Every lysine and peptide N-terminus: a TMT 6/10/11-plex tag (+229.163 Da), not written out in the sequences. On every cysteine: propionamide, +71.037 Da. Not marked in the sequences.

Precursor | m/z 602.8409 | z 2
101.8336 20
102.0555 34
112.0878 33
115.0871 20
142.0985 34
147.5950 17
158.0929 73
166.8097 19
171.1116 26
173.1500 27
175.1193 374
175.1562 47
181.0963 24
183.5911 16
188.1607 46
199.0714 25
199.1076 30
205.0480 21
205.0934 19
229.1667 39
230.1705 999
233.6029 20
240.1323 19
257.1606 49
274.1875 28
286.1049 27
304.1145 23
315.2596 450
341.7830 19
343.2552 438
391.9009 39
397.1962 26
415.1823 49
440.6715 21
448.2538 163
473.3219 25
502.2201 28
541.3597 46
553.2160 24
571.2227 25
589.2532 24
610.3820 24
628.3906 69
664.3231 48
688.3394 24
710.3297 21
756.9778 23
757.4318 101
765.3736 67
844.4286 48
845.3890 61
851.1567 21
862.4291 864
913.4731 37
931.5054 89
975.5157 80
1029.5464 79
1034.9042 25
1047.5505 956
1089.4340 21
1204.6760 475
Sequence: LPTSESSVR (firm)
Mods: only the fixed ones
Molecular formula: C48[13C]4H90N13[15N]O18
Calculated monoisotopic mass: 1203.6662 Da
Intensity explained: 72%
Bond coverage: 7 of 8
Peak labels:
  230.1705 cleaved tag
  862.4291 y8
  1204.6760 precursor
  315.2596 a1
  343.2552 b1
  175.1193 y1
  448.2538 y4
  757.4318 b5
  931.5054 b7
  158.0929 y1-17
  628.3906 b4
  765.3736 y7
  845.3890 y8-17
  257.1606 y2-17
  415.1823 int. PTSE
  844.4286 y8-18
  664.3231 y6
  541.3597 b3
  913.4731 b7-18
  102.0555 Imm-E
  112.0878 Imm-R-17
  199.1076 int. PT
  274.1875 y2
  286.1049 int. SES-18
  171.1116 int. PT-28
  610.3820 b4-18
  181.0963 int. PT-18
  304.1145 int. SES

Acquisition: Source species: Mus musculus. The sample: material: brain myelin; mixed conditions: wild type and FA2H knockout at 6, 13 and 17 months. The peptides come from proteins digested with trypsin. Source instrument: LTQ Orbitrap Velos. The peak lists were processed by MaxQuant, which moves fragments of known charge to their 1+ m/z.